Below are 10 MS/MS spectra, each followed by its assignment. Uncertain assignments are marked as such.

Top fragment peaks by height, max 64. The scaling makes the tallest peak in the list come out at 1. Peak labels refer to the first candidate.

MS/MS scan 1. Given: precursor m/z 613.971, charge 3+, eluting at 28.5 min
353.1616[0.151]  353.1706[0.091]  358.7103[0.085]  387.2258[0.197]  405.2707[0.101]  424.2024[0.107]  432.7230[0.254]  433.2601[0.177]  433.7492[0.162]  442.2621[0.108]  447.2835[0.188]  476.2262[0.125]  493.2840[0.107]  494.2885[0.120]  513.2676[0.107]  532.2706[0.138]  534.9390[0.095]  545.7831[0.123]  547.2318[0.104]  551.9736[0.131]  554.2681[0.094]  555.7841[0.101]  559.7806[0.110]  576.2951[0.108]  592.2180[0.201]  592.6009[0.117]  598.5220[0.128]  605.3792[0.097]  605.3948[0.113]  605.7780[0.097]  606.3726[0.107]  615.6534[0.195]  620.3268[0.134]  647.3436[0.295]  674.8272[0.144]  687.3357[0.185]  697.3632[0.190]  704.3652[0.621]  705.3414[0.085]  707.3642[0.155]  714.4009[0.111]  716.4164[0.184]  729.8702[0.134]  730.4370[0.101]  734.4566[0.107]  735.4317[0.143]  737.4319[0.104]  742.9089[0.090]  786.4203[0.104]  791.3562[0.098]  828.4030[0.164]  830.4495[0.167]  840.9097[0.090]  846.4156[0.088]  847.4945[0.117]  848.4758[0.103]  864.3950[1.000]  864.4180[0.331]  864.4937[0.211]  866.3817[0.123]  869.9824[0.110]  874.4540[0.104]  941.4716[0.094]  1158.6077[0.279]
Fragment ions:
| m/z | ion |
|---|---|
| 647.3436 | y6 |
| 704.3652 | y7 +G |
| 864.3950 | y8 +C[Carbamidomethyl] |
| 493.2840 | b4 |
| 606.3726 | b5 +I |
| 848.4758 | b8 +QGG |
| 387.2258 | y4-NH3 |
| 687.3357 | y7-NH3 |
| 716.4164 | b6-H2O |
| 358.7103 | b6-H2O++ |
| 559.7806 | b10-H2O++ |
Rank 1: EILHIQGGQC[Carbamidomethyl]GN[Deamidated]QIGSK
Chance of being right: 0.50
Competing matches: EILHIQGGQC[Carbamidomethyl]GNQ[Deamidated]IGSK [0.30]
The doubt is over which residue is modified.

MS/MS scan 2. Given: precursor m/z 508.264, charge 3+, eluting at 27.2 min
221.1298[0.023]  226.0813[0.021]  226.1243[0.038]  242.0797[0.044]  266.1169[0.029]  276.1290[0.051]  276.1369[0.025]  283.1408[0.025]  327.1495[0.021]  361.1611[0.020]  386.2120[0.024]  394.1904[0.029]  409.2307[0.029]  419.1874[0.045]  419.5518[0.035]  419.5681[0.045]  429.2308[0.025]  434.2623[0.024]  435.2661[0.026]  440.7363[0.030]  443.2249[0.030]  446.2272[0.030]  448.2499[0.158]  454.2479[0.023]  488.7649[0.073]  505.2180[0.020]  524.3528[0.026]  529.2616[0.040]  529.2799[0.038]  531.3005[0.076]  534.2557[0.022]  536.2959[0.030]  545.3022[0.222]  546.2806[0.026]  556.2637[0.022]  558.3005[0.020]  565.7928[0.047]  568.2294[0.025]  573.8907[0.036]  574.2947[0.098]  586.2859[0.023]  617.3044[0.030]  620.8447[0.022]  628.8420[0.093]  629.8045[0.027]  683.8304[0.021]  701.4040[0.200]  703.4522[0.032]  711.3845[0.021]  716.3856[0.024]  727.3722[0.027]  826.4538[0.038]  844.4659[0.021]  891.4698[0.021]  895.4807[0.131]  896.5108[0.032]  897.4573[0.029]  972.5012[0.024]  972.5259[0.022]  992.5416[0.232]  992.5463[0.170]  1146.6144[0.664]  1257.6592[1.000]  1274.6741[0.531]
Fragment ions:
| m/z | ion |
|---|---|
| 531.3005 | y4 |
| 701.4040 | y6 +GI |
| 895.4807 | y7 +H[Carbamidomethyl] |
| 448.2499 | y7++ |
| 992.5416 | y8 +P |
| 545.3022 | y9++ +P |
| 1146.6144 | y10 +G |
| 1274.6741 | y11 +Q |
| 711.3845 | y12++ +F |
| 386.2120 | y3-NH3 |
| 536.2959 | y9-H2O++ |
| 1257.6592 | y11-NH3 |
| 628.8420 | y11-H2O++ |
| 221.1298 | a2 |
Rank 1: TFQGPPH[Carbamidomethyl]GIQVER
Chance of being right: 0.75

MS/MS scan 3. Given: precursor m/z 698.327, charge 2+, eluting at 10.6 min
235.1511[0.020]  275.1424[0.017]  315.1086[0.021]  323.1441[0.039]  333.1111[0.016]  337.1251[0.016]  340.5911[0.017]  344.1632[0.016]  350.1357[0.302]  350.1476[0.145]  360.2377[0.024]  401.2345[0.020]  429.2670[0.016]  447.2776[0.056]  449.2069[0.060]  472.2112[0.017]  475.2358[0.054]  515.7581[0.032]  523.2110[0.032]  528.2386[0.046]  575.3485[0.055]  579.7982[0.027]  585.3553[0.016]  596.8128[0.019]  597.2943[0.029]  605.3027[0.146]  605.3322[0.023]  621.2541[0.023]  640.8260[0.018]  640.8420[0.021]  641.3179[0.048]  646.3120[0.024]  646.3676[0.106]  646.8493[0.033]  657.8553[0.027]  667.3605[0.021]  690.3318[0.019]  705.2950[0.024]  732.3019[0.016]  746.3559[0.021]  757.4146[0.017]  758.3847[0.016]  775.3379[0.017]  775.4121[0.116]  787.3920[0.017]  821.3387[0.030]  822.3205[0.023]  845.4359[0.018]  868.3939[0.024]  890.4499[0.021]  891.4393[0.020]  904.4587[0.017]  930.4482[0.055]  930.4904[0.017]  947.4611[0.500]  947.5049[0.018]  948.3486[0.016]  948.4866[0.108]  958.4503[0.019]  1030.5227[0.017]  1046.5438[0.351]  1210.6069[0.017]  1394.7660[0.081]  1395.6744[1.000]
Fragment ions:
| m/z | ion |
|---|---|
| 360.2377 | y2 +K[Carbamidomethyl]R |
| 447.2776 | y3 +S |
| 646.3676 | y5 +AQ |
| 775.4121 | y6 +E |
| 890.4499 | y7 +D |
| 947.4611 | y8 +G |
| 1046.5438 | y9 +V |
| 605.3027 | y10++ +Y |
| 640.8260 | y11++ +A |
| 350.1357 | b3 +DAY |
| 449.2069 | b4 +V |
| 621.2541 | b6 +GD |
| 821.3387 | b8 +EA |
| 758.3847 | y6-NH3 |
Rank 1: DAYVGDEAQSK[Carbamidomethyl]R
Chance of being right: 0.75

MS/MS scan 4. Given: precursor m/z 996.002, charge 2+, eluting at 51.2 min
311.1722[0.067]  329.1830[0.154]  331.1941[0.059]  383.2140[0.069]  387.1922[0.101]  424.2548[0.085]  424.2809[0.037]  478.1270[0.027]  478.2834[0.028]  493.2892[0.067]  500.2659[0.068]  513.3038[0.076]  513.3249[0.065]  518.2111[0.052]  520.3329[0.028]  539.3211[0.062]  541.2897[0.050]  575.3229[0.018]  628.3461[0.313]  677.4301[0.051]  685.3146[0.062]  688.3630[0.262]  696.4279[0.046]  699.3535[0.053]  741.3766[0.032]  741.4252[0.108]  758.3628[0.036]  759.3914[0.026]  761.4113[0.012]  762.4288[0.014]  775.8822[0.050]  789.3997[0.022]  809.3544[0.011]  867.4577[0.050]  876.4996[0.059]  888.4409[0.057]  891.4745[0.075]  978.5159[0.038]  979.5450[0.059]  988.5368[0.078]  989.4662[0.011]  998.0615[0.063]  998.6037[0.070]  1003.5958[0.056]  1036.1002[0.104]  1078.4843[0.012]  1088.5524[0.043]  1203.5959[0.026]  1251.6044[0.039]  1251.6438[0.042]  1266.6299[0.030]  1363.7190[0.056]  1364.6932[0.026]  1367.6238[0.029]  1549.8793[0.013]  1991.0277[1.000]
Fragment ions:
| m/z | ion |
|---|---|
| 383.2140 | y3 +AHR |
| 541.2897 | y5 +GT |
| 688.3630 | y6 +F |
| 759.3914 | y7 +A |
| 329.1830 | b3 +[Carbamidomethyl]-LAS |
| 513.3038 | b5 +LA |
| 741.4252 | b7 +DL |
| 741.3766 | y7-H2O |
| 311.1722 | b3-H2O |
| 424.2548 | b4-H2O |
Rank 1: [Carbamidomethyl]-LASLADLYVNDAFGTAHR
Chance of being right: 0.40

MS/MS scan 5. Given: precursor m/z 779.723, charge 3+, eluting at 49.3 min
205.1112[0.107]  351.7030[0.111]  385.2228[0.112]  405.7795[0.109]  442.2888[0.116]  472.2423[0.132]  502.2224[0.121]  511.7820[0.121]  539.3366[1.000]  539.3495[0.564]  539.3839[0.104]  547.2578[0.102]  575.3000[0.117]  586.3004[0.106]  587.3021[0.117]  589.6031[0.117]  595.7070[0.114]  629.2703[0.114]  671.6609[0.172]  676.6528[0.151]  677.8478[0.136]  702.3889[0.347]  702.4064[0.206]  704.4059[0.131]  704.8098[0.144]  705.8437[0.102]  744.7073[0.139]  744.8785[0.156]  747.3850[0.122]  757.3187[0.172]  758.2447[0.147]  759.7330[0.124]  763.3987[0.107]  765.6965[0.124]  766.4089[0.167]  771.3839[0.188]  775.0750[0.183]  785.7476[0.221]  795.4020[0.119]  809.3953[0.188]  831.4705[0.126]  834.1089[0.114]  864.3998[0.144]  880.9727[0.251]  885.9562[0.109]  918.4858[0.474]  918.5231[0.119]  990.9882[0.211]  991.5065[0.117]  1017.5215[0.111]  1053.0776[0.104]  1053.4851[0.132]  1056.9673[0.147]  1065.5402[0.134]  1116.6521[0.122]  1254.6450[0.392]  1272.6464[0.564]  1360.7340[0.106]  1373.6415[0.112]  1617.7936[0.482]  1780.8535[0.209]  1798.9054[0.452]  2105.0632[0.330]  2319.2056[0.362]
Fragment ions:
| m/z | ion |
|---|---|
| 539.3366 | y5 |
| 702.3889 | y6 +Y |
| 351.7030 | y6++ |
| 918.4858 | y8 +SE |
| 1065.5402 | y9 +F |
| 747.3850 | y13++ |
| 2105.0632 | y18 |
| 472.2423 | b8++ |
| 586.3004 | b10++ +VE |
| 1272.6464 | b11 +T |
| 1254.6450 | b11-H2O |
| 744.8785 | b13-H2O++ |
| 1617.7936 | b14-H2O |
| 809.3953 | b14-H2O++ |
| 1780.8535 | b15-H2O |
Rank 1: MTPTK[Carbamidomethyl]PMVVETFSEYPPLGR
Chance of being right: 0.10
Competing matches: [Carbamidomethyl]-MTPTKPMVVETFSEYPPLGR [0.10]; MTPTKPM[Carbamidomethyl]VVETFSEYPPLGR [0.10]
The doubt is over which residue is modified.

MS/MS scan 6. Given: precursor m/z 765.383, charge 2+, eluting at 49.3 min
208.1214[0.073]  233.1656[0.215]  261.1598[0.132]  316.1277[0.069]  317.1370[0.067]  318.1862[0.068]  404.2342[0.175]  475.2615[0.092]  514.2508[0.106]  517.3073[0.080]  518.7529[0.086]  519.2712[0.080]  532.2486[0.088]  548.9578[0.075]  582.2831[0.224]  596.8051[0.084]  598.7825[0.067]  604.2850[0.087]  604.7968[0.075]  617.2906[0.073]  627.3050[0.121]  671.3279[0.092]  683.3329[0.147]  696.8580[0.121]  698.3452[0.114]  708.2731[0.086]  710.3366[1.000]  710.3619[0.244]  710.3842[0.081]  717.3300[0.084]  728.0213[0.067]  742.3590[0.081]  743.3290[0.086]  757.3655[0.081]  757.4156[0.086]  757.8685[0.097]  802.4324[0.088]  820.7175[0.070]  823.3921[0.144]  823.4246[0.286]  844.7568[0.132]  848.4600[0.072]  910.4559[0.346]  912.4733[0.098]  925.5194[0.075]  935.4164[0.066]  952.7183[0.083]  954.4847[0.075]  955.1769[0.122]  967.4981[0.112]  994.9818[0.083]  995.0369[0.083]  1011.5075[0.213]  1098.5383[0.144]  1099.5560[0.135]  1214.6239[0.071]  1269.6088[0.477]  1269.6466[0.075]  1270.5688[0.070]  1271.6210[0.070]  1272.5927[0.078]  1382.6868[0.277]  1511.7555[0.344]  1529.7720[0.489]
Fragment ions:
| m/z | ion |
|---|---|
| 582.2831 | y4 |
| 710.3366 | y5 +Q |
| 823.4246 | y6 +I |
| 910.4559 | y7 +S |
| 1011.5075 | y8 +T |
| 1098.5383 | y9 +S |
| 1269.6088 | y11 +GN |
| 1382.6868 | y12 +I |
| 261.1598 | b2 +FI |
| 318.1862 | b3 +G |
| 683.3329 | y12-NH3++ |
| 233.1656 | a2 |
Rank 1: FIGNSTSIQEMFR
Chance of being right: 0.90
Molecular formula: C67H104N18O21S; Bond coverage: 9 of 12; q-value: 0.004; Termini: one end was not made by the enzyme; Stretches of unproven order: E10-R13

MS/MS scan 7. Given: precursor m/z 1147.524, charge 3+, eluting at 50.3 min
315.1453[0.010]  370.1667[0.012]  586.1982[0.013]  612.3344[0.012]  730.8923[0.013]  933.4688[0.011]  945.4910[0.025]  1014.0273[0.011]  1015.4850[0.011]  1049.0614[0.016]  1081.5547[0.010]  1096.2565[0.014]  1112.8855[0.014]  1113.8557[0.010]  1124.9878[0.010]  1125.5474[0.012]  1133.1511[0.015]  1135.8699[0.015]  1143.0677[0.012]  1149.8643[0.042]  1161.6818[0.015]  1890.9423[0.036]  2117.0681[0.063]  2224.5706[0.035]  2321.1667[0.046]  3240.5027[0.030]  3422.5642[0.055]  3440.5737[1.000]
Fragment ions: no assignments
Rank 1: no reliable match

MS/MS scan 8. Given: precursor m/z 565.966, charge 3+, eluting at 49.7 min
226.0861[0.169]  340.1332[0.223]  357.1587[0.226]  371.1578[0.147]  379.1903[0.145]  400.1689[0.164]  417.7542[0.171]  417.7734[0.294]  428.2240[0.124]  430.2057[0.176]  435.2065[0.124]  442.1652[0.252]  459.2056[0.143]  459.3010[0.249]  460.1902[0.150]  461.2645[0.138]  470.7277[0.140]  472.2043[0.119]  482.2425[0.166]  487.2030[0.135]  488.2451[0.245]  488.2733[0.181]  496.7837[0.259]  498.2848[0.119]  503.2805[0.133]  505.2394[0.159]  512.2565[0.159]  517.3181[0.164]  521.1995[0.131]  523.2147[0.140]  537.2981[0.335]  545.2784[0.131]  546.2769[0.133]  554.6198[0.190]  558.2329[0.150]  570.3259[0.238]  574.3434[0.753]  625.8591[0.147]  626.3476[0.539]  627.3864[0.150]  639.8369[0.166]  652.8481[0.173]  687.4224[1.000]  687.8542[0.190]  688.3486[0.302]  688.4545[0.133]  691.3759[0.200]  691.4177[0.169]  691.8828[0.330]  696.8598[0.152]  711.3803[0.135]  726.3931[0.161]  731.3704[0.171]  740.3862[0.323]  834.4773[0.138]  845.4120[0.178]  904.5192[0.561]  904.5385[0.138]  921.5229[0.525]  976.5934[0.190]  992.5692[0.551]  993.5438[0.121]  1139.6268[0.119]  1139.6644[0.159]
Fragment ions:
| m/z | ion |
|---|---|
| 459.3010 | y3 +K[Carbamidomethyl]VR |
| 574.3434 | y4 +D |
| 687.4224 | y5 +I |
| 834.4773 | y6 +F |
| 417.7542 | y6++ |
| 921.5229 | y7 +S |
| 461.2645 | y7++ |
| 992.5692 | y8 +A |
| 496.7837 | y8++ |
| 1139.6268 | y9 +F |
| 570.3259 | y9++ |
| 691.3759 | y11++ +NQ |
| 488.2733 | y8-NH3++ |
| 691.8828 | y11++ M+1 |
Rank 1: SLNNQFASFIDK[Carbamidomethyl]VR
Chance of being right: 0.70

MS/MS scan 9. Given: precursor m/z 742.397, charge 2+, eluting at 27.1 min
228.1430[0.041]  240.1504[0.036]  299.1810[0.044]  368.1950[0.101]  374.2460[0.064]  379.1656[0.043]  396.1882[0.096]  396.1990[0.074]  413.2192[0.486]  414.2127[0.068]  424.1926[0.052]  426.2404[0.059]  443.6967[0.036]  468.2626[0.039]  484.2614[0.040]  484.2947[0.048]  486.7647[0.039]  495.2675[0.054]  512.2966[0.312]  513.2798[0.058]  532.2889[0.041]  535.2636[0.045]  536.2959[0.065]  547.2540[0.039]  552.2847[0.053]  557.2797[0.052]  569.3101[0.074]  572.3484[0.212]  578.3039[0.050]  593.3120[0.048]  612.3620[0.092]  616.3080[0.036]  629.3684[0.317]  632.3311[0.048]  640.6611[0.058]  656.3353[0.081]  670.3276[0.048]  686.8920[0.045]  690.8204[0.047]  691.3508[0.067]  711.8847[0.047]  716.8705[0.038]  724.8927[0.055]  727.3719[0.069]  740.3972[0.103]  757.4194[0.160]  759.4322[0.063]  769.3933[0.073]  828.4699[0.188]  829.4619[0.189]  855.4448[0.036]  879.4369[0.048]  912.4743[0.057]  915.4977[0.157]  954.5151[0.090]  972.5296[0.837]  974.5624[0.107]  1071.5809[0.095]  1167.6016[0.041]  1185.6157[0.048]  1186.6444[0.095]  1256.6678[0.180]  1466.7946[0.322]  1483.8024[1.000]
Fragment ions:
| m/z | ion |
|---|---|
| 374.2460 | y4 |
| 572.3484 | y6 +PT |
| 629.3684 | y7 +G |
| 757.4194 | y8 +Q |
| 828.4699 | y9 +A |
| 915.4977 | y10 +S |
| 972.5296 | y11 +G |
| 486.7647 | y11++ |
| 1071.5809 | y12 +V |
| 536.2959 | y12++ |
| 1185.6157 | y13 +N |
| 593.3120 | y13++ |
| 1256.6678 | y14 +A |
| 413.2192 | b4 |
| 512.2966 | b5 +V |
| 569.3101 | b6 +G |
| 656.3353 | b7 +S |
| 727.3719 | b8 +A |
| 855.4448 | b9 +Q |
| 912.4743 | b10 +G |
| 740.3972 | y8-NH3 |
| 954.5151 | y11-H2O |
| 1167.6016 | y13-H2O |
| 396.1882 | b4-NH3 |
| 495.2675 | b5-NH3 |
| 552.2847 | b6-NH3 |
| 484.2947 | a5 |
| 1483.8024 | precursor |
| 426.2404 | int PTGLG |
Rank 1: [Carbamidomethyl]-LGANVGSAQGPTGLGK
Chance of being right: 0.70

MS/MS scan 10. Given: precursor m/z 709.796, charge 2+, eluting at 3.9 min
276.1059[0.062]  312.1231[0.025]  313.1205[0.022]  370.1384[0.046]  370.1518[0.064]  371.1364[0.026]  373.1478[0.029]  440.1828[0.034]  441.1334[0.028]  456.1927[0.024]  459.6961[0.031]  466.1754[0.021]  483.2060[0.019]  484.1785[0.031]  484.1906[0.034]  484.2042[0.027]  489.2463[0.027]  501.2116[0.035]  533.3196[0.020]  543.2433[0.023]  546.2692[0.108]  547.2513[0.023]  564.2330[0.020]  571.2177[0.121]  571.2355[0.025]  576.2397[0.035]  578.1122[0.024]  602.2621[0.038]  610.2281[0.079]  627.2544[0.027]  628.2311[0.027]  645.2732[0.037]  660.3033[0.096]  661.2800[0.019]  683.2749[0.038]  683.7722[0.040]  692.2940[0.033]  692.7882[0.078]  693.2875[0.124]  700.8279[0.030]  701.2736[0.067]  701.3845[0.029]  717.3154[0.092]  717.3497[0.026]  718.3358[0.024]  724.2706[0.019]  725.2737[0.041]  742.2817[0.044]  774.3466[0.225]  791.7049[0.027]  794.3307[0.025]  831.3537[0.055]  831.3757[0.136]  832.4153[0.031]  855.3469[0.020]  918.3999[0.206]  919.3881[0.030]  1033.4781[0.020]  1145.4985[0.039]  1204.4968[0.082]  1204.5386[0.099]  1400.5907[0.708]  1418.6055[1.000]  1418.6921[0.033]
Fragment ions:
| m/z | ion |
|---|---|
| 276.1059 | y2 +PC[Carbamidomethyl] |
| 660.3033 | y7 |
| 717.3154 | y8 +G |
| 774.3466 | y9 +G |
| 831.3537 | y10 +G |
| 918.3999 | y11 +S |
| 459.6961 | y11++ |
| 602.2621 | y15++ |
| 501.2116 | b6 |
| 645.2732 | b8 +SG |
| 313.1205 | b4-NH3 |
| 370.1384 | b5-NH3 |
| 483.2060 | b6-H2O |
| 484.1785 | b6-NH3 |
| 571.2177 | b7-NH3 |
| 627.2544 | b8-H2O |
| 628.2311 | b8-NH3 |
| 742.2817 | b10-NH3 |
| 855.3469 | b12-H2O |
| 701.2736 | precursor-NH3++ |
| 1418.6055 | precursor |
Rank 1: QSGGGNSGGGGGGGRPC[Carbamidomethyl]
Chance of being right: 0.90
Molecular formula: C51H83N23O23S; Bond coverage: 7 of 16; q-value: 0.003; Termini: one end was not made by the enzyme; Stretches of unproven order: Q1-S2, G3-N6, G11-R15, P16-C17

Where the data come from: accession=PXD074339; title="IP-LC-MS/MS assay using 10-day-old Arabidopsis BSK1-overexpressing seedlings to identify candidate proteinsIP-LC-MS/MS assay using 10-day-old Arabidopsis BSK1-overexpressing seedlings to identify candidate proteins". Sample species: Arabidopsis thaliana. The study seeks proteins that interact with the kinase BSK1 in Arabidopsis. The sample: material: seedlings; time: 10 days; extract: anti-GFP immunoprecipitation. Proteins were digested with trypsin. For these measurements the instrument was timsTOF Pro and fragmentation was done by CID.